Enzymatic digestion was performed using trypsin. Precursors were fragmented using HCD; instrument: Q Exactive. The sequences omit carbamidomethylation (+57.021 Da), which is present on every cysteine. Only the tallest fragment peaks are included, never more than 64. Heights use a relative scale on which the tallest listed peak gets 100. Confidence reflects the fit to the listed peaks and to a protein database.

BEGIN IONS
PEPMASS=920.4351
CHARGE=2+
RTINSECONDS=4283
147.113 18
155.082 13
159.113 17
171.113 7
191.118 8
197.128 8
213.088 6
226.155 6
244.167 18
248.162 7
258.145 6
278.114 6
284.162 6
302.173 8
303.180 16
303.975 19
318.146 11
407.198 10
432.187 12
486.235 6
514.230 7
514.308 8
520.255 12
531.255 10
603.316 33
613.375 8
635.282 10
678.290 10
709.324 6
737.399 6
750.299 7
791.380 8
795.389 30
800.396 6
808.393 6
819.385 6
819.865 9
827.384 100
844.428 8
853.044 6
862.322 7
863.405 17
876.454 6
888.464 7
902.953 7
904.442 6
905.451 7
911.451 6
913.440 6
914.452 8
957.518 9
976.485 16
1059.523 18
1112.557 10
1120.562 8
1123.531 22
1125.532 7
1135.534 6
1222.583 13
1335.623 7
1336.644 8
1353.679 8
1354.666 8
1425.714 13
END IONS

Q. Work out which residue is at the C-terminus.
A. K, lysine.

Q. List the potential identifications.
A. SVPGYNVM[Oxidation]ILDDNMQK
How sure: secure, 99%
Other contenders: none

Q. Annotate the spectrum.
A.
y1 147.113
a2 159.113
y2-17 258.145
b3 284.162
int. PGY 318.146
int. PGYN 432.187
b5-18 486.235
y4 520.255
int. PGYNV 531.255
y5 635.282
int. PGYNVM[Oxidation] 678.290
y6 750.299
y14-64^2 795.389
b8-64 800.396
y14^2 827.384
y7 863.405
y8 976.485
y9-64 1059.523
y9 1123.531
y10 1222.583
y11 1336.644